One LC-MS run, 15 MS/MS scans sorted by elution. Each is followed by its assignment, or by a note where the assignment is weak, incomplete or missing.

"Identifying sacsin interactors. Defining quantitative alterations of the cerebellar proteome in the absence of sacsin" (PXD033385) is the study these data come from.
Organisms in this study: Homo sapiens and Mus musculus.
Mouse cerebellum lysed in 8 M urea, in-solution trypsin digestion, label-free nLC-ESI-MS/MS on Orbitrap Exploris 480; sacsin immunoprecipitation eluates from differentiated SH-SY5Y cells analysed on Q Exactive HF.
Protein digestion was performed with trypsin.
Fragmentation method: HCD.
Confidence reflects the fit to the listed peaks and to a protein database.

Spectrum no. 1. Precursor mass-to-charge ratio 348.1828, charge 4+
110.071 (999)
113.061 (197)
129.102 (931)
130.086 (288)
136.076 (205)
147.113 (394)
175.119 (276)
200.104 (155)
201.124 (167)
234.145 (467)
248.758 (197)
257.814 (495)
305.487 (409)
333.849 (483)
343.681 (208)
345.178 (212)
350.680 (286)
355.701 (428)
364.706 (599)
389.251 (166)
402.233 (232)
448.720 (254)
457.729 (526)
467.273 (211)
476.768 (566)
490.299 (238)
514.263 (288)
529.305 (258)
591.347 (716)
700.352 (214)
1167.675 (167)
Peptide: HRDYKVDLESK
Probability: 99%
Precursor mass error: -2.0 ppm; Source protein: Zinc finger matrin-type protein 2 (ZMAT2, Q96NC0)
Fragment assignments: [(147.113, "y1"), (234.145, "y2"), (700.352, "b5"), (350.680, "b5 2+"), (457.729, "b7 2+"), (305.487, "b7 3+"), (129.102, "y1-H2O"), (130.086, "y1-NH3"), (345.178, "y3-H2O"), (448.720, "b7-H2O 2+"), (343.681, "precursor-H2O 4+"), (110.071, "immonium H"), (136.076, "immonium Y")]

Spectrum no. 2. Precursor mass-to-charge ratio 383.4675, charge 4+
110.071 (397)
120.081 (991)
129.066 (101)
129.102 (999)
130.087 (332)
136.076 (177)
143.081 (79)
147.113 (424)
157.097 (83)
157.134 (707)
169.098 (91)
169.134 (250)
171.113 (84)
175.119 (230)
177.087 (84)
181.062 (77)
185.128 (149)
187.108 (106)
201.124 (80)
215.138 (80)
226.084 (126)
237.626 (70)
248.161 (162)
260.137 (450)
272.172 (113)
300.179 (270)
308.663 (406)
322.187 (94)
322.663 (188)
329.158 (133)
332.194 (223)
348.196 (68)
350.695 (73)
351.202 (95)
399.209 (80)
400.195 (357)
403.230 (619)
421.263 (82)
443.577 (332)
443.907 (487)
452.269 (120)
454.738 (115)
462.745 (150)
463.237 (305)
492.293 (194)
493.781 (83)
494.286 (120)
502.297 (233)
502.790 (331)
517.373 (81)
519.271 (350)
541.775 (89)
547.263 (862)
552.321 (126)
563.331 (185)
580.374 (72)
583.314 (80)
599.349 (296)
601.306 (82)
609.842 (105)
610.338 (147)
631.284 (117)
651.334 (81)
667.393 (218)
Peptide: AIQDVTIKREETK
Probability: 99%
Precursor mass error: -0.3 ppm
Fragment assignments: [(147.113, "y1"), (248.161, "y2"), (452.269, "y7 2+"), (502.790, "y8 2+"), (552.321, "y9 2+"), (609.842, "y10 2+"), (185.128, "b2"), (129.102, "y1-H2O"), (130.087, "y1-NH3"), (493.781, "y8-H2O 2+"), (494.286, "y8-NH3 2+"), (157.134, "a2"), (610.338, "y10 2+ isotope")]

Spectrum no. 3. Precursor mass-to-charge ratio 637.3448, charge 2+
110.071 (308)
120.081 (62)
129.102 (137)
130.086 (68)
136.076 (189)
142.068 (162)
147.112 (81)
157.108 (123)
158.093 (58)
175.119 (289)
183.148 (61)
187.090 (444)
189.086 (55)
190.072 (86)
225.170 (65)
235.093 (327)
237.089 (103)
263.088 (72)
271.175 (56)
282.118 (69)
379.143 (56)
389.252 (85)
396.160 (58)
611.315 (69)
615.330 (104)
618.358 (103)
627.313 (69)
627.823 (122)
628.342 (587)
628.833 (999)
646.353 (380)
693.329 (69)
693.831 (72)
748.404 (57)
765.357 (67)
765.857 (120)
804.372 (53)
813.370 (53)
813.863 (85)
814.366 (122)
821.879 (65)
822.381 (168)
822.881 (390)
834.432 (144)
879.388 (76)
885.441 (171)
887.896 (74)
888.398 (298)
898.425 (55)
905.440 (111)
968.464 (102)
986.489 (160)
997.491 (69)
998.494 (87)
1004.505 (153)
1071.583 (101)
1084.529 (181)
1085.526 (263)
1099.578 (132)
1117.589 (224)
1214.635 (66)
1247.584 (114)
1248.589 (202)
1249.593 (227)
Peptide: RLVGSDQETLR
Probability: 99%
Precursor mass error: -2.8 ppm
Fragment assignments: [(175.119, "y1"), (389.252, "y3"), (646.353, "y5"), (905.440, "y8"), (1004.505, "y9"), (1117.589, "y10"), (628.342, "b6"), (885.441, "b8"), (986.489, "b9"), (1099.578, "b10"), (157.108, "y1-H2O"), (158.093, "y1-NH3"), (271.175, "y2-NH3"), (888.398, "y8-NH3"), (611.315, "b6-NH3"), (1071.583, "a10"), (628.833, "precursor-NH3 2+")]

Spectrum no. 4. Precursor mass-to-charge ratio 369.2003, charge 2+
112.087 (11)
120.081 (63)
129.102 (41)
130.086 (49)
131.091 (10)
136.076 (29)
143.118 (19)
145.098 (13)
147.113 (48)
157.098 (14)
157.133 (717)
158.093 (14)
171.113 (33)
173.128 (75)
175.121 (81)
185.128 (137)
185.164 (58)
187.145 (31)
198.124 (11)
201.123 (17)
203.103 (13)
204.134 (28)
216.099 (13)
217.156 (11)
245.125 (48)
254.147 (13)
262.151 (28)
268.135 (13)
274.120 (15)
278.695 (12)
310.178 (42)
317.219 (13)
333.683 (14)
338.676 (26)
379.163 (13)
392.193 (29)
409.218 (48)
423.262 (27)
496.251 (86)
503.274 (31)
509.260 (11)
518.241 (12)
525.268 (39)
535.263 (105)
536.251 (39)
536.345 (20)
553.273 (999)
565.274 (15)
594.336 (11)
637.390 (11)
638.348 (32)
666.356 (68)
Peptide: ALGSFSR
Probability: 99%
Precursor mass error: -1.0 ppm; Source protein: Microtubule-associated protein (Map4, A0A0G2JG35)
Fragment assignments: [(175.121, "y1"), (262.151, "y2"), (409.218, "y3"), (496.251, "y4"), (553.273, "y5"), (666.356, "y6"), (333.683, "y6 2+"), (185.128, "b2"), (158.093, "y1-NH3"), (245.125, "y2-NH3"), (392.193, "y3-NH3"), (535.263, "y5-H2O"), (536.251, "y5-NH3"), (268.135, "y5-H2O 2+"), (157.133, "a2"), (143.118, "int LG-CO"), (171.113, "int LG"), (379.163, "int GSFS"), (112.087, "immonium R-NH3"), (120.081, "immonium F")]

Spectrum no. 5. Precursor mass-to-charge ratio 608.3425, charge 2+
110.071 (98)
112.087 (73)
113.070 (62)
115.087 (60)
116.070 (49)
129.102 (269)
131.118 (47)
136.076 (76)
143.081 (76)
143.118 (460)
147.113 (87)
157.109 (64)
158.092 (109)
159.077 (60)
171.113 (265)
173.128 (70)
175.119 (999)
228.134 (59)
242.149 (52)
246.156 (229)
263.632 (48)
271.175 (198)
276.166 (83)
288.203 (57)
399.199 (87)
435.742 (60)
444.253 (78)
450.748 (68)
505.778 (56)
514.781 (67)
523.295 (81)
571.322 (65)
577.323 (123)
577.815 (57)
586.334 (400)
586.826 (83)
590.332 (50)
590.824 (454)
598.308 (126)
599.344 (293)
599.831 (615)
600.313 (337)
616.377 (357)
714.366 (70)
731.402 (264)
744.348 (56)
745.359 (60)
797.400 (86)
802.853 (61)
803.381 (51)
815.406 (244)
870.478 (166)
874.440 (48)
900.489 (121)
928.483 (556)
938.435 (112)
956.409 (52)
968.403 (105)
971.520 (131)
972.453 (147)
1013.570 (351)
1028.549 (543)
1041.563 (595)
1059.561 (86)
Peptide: GLGTRDNTLIR
Probability: 99%
Precursor mass error: -2.2 ppm
Fragment assignments: [(175.119, "y1"), (288.203, "y2"), (616.377, "y5"), (731.402, "y6"), (444.253, "y7 2+"), (523.295, "y9 2+"), (171.113, "b2"), (228.134, "b3"), (600.313, "b6"), (714.366, "b7"), (815.406, "b8"), (928.483, "b9"), (1041.563, "b10"), (157.109, "y1-H2O"), (158.092, "y1-NH3"), (271.175, "y2-NH3"), (870.478, "y7-NH3"), (435.742, "y7-NH3 2+"), (971.520, "y8-NH3"), (1028.549, "y9-NH3"), (514.781, "y9-NH3 2+"), (571.322, "y10-NH3 2+"), (797.400, "b8-H2O"), (399.199, "b8-H2O 2+"), (143.118, "a2"), (900.489, "a9"), (1013.570, "a10"), (599.344, "precursor-H2O 2+"), (599.831, "precursor-NH3 2+"), (159.077, "int GT"), (112.087, "immonium R-NH3")]

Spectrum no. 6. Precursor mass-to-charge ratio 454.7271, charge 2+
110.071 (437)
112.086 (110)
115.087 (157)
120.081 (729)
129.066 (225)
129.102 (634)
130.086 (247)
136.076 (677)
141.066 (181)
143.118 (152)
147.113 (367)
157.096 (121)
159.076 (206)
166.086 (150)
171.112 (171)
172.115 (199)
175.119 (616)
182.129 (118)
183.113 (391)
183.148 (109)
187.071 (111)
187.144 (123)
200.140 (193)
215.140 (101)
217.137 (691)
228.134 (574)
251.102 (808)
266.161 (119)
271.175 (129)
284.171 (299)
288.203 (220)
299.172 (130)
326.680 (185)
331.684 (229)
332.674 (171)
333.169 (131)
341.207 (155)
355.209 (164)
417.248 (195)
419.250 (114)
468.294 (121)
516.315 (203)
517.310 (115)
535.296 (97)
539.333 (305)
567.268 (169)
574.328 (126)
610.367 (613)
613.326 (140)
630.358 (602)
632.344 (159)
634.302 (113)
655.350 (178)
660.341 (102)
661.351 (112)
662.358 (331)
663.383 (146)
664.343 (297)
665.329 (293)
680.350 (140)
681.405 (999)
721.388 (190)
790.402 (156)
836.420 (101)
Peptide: DYNVEIR
Probability: 99%
Precursor mass error: -0.3 ppm; Source protein: Bis(5'-nucleosyl)-tetraphosphatase [asymmetrical] (Nudt2, P56380)
Fragment assignments: [(175.119, "y1"), (288.203, "y2"), (417.248, "y3"), (516.315, "y4"), (630.358, "y5"), (271.175, "y2-NH3"), (613.326, "y5-NH3"), (251.102, "a2"), (112.086, "immonium R-NH3"), (136.076, "immonium Y")]

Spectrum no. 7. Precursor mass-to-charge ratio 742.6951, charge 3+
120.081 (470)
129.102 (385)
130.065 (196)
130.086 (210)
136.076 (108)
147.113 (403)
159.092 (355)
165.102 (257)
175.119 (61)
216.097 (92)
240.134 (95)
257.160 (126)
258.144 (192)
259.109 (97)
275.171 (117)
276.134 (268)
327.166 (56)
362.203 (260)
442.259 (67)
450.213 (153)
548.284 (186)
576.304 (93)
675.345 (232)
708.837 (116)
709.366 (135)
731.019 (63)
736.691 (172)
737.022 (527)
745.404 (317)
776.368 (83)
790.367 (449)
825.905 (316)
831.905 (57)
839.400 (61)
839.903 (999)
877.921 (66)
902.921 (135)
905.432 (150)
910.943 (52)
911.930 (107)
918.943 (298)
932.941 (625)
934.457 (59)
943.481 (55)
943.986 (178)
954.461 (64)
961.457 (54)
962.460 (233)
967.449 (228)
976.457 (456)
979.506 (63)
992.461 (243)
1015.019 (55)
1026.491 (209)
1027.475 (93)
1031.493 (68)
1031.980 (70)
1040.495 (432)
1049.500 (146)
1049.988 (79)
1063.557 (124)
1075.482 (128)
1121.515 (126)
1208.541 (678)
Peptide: SDRIVTC[+57.0215]GADRNAYVWSQK
Probability: 99%
Precursor mass error: -0.6 ppm
Fragment assignments: [(147.113, "y1"), (275.171, "y2"), (362.203, "y3"), (548.284, "y4"), (576.304, "y9 2+"), (877.921, "y15 2+"), (934.457, "y16 2+"), (675.345, "y17 3+"), (1075.482, "b10"), (708.837, "b13 2+"), (790.367, "b14 2+"), (839.903, "b15 2+"), (932.941, "b16 2+"), (976.457, "b17 2+"), (1040.495, "b18 2+"), (129.102, "y1-H2O"), (130.086, "y1-NH3"), (257.160, "y2-H2O"), (258.144, "y2-NH3"), (967.449, "b17-H2O 2+"), (1031.980, "b18-NH3 2+"), (736.691, "precursor-H2O 3+"), (737.022, "precursor-NH3 3+"), (216.097, "int SQ"), (136.076, "immonium Y"), (159.092, "immonium W")]

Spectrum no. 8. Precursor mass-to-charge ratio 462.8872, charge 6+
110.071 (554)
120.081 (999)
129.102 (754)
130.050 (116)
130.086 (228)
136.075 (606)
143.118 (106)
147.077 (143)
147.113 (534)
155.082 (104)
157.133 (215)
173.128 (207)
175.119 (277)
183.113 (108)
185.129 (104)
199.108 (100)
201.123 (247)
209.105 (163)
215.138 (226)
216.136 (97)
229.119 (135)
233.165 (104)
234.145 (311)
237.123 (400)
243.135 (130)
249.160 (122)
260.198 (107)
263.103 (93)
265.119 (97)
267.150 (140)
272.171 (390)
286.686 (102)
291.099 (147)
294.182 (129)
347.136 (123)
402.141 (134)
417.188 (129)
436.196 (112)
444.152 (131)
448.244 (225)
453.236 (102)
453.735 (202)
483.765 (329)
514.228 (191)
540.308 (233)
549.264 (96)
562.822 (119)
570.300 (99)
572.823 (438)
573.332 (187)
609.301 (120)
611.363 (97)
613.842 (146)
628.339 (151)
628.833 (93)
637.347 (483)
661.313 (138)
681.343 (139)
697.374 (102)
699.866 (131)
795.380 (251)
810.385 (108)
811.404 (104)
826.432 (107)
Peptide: HAYSFHQSSEEAGDFLAHADLQRR
Probability: 90%
Precursor mass error: -0.2 ppm
Fragment assignments: [(175.119, "y1"), (286.686, "y4 2+"), (448.244, "y7 2+"), (483.765, "y8 2+"), (540.308, "y9 2+"), (613.842, "y10 2+"), (699.866, "y12 2+"), (209.105, "b2"), (436.196, "b7 2+"), (514.228, "b9-H2O 2+"), (110.071, "immonium H"), (120.081, "immonium F"), (136.075, "immonium Y")]

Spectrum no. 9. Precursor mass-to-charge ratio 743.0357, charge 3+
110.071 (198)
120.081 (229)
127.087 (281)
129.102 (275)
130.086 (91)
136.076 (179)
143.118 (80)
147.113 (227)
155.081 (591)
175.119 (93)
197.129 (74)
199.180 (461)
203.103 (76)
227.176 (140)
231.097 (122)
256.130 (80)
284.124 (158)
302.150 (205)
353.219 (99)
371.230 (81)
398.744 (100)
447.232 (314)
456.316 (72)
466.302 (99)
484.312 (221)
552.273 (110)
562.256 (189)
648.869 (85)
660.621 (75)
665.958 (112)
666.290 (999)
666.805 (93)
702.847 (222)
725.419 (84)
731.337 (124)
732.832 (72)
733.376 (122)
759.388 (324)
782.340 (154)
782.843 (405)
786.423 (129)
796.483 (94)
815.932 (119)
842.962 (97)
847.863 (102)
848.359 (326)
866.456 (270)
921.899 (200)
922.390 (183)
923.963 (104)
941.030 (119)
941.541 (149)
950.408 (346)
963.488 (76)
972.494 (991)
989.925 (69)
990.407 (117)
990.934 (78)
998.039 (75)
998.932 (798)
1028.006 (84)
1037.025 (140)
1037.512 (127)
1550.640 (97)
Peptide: GPEPDTIIGYSGEDLPSAPRR
Probability: 90%
Precursor mass error: -2.9 ppm; Source protein: Neurofascin (Nfasc, Q810U3)
Fragment assignments: [(175.119, "y1"), (796.483, "y7"), (398.744, "y7 2+"), (702.847, "y13 2+"), (759.388, "y14 2+"), (815.932, "y15 2+"), (866.456, "y16 2+"), (923.963, "y17 2+"), (972.494, "y18 2+"), (1037.025, "y19 2+"), (155.081, "b2"), (284.124, "b3"), (963.488, "y18-H2O 2+"), (1028.006, "y19-H2O 2+"), (127.087, "a2"), (256.130, "a3"), (136.076, "immonium Y")]

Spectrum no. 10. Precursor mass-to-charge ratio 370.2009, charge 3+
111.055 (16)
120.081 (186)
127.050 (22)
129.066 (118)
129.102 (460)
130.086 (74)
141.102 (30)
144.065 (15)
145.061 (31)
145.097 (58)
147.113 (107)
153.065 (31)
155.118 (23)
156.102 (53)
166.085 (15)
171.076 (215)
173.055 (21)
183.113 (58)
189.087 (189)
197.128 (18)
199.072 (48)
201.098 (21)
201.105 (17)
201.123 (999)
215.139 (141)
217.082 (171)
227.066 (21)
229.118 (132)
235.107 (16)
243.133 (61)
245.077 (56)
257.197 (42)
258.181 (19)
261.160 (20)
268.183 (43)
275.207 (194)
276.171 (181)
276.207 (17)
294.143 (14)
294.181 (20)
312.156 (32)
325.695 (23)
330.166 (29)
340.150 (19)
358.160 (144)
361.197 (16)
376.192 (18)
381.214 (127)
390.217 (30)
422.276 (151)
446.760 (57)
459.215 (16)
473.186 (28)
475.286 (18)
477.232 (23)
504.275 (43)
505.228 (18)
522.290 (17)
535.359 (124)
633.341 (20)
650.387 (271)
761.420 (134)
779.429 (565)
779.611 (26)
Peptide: TDIEDLFKK
Probability: 99%
Precursor mass error: -0.3 ppm
Fragment assignments: [(147.113, "y1"), (275.207, "y2"), (422.276, "y3"), (535.359, "y4"), (268.183, "y4 2+"), (650.387, "y5"), (325.695, "y5 2+"), (779.429, "y6"), (390.217, "y6 2+"), (446.760, "y7 2+"), (504.275, "y8 2+"), (217.082, "b2"), (330.166, "b3"), (129.102, "y1-H2O"), (130.086, "y1-NH3"), (257.197, "y2-H2O"), (258.181, "y2-NH3"), (761.420, "y6-H2O"), (381.214, "y6-H2O 2+"), (199.072, "b2-H2O"), (312.156, "b3-H2O"), (189.087, "a2"), (201.123, "int DI-CO"), (215.139, "int IE-CO"), (227.066, "int ED-H2O"), (229.118, "int DI"), (243.133, "int IE"), (245.077, "int ED"), (261.160, "int LF"), (276.171, "int FK"), (340.150, "int DIE-H2O"), (358.160, "int DIE"), (473.186, "int DIED"), (505.228, "int EDLF"), (120.081, "immonium F")]

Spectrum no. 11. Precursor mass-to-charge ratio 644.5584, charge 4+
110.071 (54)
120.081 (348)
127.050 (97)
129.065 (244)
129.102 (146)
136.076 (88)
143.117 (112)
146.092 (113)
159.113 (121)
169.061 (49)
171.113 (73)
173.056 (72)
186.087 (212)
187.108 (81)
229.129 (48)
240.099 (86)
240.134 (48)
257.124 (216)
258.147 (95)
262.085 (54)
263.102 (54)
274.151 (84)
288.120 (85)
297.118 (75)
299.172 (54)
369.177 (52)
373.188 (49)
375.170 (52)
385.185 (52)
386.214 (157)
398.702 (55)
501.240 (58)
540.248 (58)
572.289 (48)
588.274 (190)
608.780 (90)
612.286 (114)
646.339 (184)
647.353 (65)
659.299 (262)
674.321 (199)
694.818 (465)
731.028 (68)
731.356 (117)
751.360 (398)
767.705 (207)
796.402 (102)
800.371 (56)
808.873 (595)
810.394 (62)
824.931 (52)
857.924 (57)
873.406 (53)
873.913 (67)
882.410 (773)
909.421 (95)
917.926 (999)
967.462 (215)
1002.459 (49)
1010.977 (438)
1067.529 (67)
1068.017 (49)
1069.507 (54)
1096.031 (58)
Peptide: AGQQGLSVAFDLATHRGYDSDNPR
Probability: 90%
Precursor mass error: -6.5 ppm
Fragment assignments: [(386.214, "y3"), (501.240, "y4"), (588.274, "y5"), (540.248, "y9 2+"), (608.780, "y10 2+"), (659.299, "y11 2+"), (694.818, "y12 2+"), (751.360, "y13 2+"), (808.873, "y14 2+"), (882.410, "y15 2+"), (917.926, "y16 2+"), (612.286, "y16 3+"), (967.462, "y17 2+"), (1010.977, "y18 2+"), (674.321, "y18 3+"), (1067.529, "y19 2+"), (1096.031, "y20 2+"), (731.028, "y20 3+"), (129.065, "b2"), (257.124, "b3"), (385.185, "b4"), (873.406, "y15-H2O 2+"), (909.421, "y16-NH3 2+"), (1002.459, "y18-NH3 2+"), (240.099, "b3-NH3"), (229.129, "a3"), (143.117, "int GL-CO"), (159.113, "int SV-CO"), (171.113, "int GL"), (186.087, "int GQ"), (187.108, "int SV"), (240.134, "int GLS-H2O"), (258.147, "int GLS"), (263.102, "int FD"), (299.172, "int QGL"), (110.071, "immonium H"), (120.081, "immonium F"), (136.076, "immonium Y"), (731.356, "y20 3+ isotope"), (873.913, "y15-H2O 2+ isotope")]

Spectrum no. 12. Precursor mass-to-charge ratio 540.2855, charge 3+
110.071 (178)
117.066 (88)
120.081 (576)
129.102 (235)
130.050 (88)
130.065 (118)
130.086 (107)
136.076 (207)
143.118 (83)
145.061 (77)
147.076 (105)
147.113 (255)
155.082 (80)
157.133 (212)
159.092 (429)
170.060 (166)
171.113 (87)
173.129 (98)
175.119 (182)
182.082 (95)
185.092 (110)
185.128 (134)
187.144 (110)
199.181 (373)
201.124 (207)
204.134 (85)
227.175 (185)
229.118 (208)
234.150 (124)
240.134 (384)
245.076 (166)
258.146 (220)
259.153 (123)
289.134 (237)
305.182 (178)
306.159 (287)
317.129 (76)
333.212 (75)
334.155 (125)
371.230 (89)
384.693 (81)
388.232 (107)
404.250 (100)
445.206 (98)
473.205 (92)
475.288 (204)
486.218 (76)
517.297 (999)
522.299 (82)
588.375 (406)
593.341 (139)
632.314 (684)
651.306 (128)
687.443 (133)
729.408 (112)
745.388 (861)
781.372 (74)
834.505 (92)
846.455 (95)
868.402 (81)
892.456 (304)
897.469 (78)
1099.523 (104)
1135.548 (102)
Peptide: GSLLIDSSTIDPSVSK
Probability: 90%
Precursor mass error: -7.1 ppm; Source protein: 3-hydroxyisobutyrate dehydrogenase, mitochondrial (Hibadh, Q99L13)
Fragment assignments: [(147.113, "y1"), (333.212, "y3"), (517.297, "y5"), (259.153, "y5 2+"), (846.455, "y8"), (1135.548, "y11"), (145.061, "b2"), (258.146, "b3"), (371.230, "b4"), (129.102, "y1-H2O"), (130.086, "y1-NH3"), (240.134, "b3-H2O"), (117.066, "a2")]

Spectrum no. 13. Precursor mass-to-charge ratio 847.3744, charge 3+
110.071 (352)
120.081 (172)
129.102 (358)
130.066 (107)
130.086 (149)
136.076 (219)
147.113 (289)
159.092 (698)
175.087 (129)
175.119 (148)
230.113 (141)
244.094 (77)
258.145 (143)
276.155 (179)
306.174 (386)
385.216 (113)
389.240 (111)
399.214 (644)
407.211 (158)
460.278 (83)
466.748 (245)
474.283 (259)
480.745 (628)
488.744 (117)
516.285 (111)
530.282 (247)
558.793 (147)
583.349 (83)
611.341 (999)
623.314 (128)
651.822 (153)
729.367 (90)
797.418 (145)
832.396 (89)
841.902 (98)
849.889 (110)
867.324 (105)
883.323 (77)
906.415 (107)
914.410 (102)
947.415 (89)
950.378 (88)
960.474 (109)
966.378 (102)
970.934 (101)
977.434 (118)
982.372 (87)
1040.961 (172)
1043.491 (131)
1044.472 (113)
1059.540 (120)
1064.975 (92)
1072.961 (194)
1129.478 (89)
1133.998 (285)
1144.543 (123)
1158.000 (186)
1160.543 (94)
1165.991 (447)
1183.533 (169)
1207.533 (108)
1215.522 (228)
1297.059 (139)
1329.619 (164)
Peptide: MRDM[+15.9949]GEM[+15.9949]VTQGQTDAQYMFLR
Probability: 40%
Other contenders: M[+15.9949]RDMGEM[+15.9949]VTQGQTDAQYMFLR [35%]; M[+15.9949]RDM[+15.9949]GEMVTQGQTDAQYMFLR [15%]
Fragment assignments (top candidate): [(175.119, "y1"), (729.367, "y5"), (1043.491, "y8"), (1144.543, "y9"), (1329.619, "y11"), (883.323, "b7"), (982.372, "b8"), (120.081, "immonium F"), (136.076, "immonium Y")]
Probable second peptide in the scan: RAFVHWYVGEGM[+15.9949]EEGEFSEAREDMAALEK/4 at m/z 848.14, with y1 147.113, y2 276.155, y3 389.240, y4 460.278, b4 474.283, b5 611.341, b6 797.418, y8 906.415, b7 960.474

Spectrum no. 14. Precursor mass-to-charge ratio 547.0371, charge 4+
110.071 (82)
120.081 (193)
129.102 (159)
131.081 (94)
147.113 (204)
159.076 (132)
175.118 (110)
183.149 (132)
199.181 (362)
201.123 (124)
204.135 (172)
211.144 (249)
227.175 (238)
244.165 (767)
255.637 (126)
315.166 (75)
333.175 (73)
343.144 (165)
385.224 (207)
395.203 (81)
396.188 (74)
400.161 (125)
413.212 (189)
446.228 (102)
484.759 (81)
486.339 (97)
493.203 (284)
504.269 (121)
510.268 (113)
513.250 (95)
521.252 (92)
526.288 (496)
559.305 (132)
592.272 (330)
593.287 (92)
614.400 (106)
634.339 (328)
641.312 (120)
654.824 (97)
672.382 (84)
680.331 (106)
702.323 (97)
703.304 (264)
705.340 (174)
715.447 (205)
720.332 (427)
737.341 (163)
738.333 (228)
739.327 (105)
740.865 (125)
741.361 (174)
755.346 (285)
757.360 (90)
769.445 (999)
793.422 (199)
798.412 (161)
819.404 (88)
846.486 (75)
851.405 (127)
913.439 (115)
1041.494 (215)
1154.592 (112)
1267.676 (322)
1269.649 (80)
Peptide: LLQDVRQDLADVVQVC[+57.0215]EGK
Probability: 99%
Precursor mass error: -0.7 ppm
Fragment assignments: [(147.113, "y1"), (204.135, "y2"), (333.175, "y3"), (493.203, "y4"), (592.272, "y5"), (720.332, "y6"), (819.404, "y7"), (227.175, "b2"), (484.759, "b8 2+"), (1267.676, "b11"), (634.339, "b11 2+"), (129.102, "y1-H2O"), (315.166, "y3-H2O"), (702.323, "y6-H2O"), (703.304, "y6-NH3"), (199.181, "a2")]

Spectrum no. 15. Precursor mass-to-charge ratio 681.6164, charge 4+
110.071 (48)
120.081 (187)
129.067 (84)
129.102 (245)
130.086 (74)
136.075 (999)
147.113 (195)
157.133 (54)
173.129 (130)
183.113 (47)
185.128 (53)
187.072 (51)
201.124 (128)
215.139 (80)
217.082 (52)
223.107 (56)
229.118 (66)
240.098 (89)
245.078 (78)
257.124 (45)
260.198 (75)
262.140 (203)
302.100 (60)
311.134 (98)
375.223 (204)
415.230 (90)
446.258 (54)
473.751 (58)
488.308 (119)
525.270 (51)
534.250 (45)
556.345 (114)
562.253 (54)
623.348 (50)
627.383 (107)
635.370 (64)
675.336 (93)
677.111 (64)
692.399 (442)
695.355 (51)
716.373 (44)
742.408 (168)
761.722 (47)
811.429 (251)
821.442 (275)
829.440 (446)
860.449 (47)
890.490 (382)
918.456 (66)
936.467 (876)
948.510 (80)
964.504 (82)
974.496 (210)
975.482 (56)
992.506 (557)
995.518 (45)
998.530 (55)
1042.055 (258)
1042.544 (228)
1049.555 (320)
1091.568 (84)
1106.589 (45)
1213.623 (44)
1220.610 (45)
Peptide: QQALTVSTDPEHRFELALQLGELK
Probability: 90%
Precursor mass error: +2.8 ppm
Fragment assignments: [(147.113, "y1"), (260.198, "y2"), (446.258, "y4"), (890.490, "y15 2+"), (998.530, "y17 2+"), (1042.055, "y18 2+"), (1091.568, "y19 2+"), (257.124, "b2"), (829.440, "b8"), (129.102, "y1-H2O"), (130.086, "y1-NH3"), (240.098, "b2-NH3"), (311.134, "b3-NH3"), (525.270, "b5-NH3"), (623.348, "b6-H2O"), (811.429, "b8-H2O"), (918.456, "b16-NH3 2+"), (677.111, "precursor-H2O 4+"), (110.071, "immonium H"), (120.081, "immonium F")]
Probable second peptide in the scan: KLGGSLADSYLDEGFLLDK/3 at m/z 681.02, with y2 262.140, y3 375.223, y4 488.308, b6 556.345, b7 627.383, y6 692.399, b8 742.408, y7 821.442, y8 936.467, b10 992.506, y9 1049.555, b12 1220.610